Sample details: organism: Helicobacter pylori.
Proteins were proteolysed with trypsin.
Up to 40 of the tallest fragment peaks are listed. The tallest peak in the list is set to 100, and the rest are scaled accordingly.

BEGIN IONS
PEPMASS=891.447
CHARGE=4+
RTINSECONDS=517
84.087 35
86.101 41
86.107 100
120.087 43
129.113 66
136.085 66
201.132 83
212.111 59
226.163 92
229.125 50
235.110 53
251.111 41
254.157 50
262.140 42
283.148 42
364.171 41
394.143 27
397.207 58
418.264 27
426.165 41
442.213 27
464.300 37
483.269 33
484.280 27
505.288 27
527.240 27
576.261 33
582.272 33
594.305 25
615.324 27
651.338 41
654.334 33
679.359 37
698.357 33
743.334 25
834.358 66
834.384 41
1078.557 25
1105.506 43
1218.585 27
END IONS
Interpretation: EEPKQEPAPVVEEKPAVESGTIIASIYFDFDK - 0.60
Precursor neutral mass: 3561.759 Da
Identified fragments: y2 = 262.14 | b11-17^2 = 594.31 | y6 = 834.36 | y9 = 1105.51 | y10 = 1218.59